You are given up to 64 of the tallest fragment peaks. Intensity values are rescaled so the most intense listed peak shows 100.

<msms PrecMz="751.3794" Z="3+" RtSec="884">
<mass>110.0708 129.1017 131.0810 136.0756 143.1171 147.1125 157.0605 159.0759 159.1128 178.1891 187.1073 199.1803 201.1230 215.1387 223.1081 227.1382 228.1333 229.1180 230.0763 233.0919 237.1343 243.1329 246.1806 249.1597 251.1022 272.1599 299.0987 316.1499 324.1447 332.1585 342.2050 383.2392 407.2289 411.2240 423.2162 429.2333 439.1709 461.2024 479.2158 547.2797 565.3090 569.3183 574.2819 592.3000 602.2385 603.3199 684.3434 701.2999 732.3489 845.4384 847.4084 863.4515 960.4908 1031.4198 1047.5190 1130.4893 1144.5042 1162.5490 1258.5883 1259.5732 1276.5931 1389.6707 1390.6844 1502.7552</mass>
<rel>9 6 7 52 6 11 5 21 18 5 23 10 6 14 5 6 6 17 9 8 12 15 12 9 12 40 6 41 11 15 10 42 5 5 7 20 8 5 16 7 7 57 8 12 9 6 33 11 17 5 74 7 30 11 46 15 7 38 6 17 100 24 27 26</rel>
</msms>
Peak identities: immonium H 110.0708; y1-H2O 129.1017; a2 131.0810; immonium Y 136.0756; y1 147.1125; b2 159.0759; int(SV-CO) 159.1128; int(SV) 187.1073; int(SL) 201.1230; int(EL-CO) 215.1387; int(YS-CO) 223.1081; int(IN) 228.1333; int(VE) 229.1180; int(ND) 230.0763; int(YS-H2O) 233.0919; int(HV) 237.1343; int(EL) 243.1329; y2 246.1806; int(YS) 251.1022; b3 272.1599; int(SVE) 316.1499; int(WH) 324.1447; y3 383.2392; int(WHV) 423.2162; int(SVEL) 429.2333; int(DWH) 439.1709; int(YSVE) 479.2158; y4 569.3183; int(YDWH) 602.2385; y5 684.3434; b7-H2O 732.3489; b8-H2O 845.4384; y6 847.4084; b8 863.4515; y7 960.4908; y8 1047.5190; y9 1162.5490; y10-H2O 1258.5883; y10-NH3 1259.5732; y10 1276.5931; y11 1389.6707; y11 M+1 1390.6844; y12 1502.7552
Peptide matches:
1. TGIYSVELINDSLYDWHVK (99%)
PTMs: none
Theoretical neutral mass: 2251.1161 Da
Explained intensity: 85%
Cleavages seen: 14 of 18
Measured neutral mass: 2251.116 Da

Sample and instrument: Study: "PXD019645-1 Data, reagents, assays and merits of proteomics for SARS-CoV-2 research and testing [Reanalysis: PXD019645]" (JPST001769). Cleaved with trypsin. Mass spectrometer: Orbitrap Fusion Lumos.